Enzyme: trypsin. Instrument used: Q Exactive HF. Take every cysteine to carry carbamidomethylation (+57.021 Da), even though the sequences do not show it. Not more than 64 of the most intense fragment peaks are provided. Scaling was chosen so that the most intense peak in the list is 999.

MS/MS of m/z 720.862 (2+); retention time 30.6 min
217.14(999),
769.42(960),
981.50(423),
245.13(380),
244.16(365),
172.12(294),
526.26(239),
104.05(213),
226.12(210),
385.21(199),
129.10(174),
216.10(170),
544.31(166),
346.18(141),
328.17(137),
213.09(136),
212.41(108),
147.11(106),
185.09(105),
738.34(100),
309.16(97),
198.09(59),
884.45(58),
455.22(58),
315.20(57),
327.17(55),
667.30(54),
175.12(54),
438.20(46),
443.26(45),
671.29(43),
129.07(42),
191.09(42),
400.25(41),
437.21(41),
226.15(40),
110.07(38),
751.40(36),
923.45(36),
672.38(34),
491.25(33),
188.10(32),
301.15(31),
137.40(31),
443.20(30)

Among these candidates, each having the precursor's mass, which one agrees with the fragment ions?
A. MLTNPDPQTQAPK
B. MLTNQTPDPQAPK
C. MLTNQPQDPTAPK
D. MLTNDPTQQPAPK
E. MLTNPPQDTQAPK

Option A.

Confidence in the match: 99%
Peaks accounted for: 104.05 [M immonium], 129.10 [y1-18], 147.11 [y1], 185.09 [int(PD-28)], 188.10 [int(TN-28)], 198.09 [int(TN-18)], 213.09 [int(PD)], 216.10 [int(TN)], 217.14 [a2], 226.12 [int(PQ)], 226.15 [y2-18], 244.16 [y2], 245.13 [b2], 301.15 [int(TQA)], 309.16 [int(PQT-18)], 315.20 [y3], 327.17 [int(PQT)], 328.17 [b3-18], 346.18 [b3], 385.21 [y7^2], 438.20 [int(PDPQ)], 443.20 [b4-17], 443.26 [y4], 455.22 [int(PQTQ)], 491.25 [y9^2], 526.26 [int(PQTQA)], 544.31 [y5], 751.40 [y7-18], 769.42 [y7], 884.45 [y8], 981.50 [y9]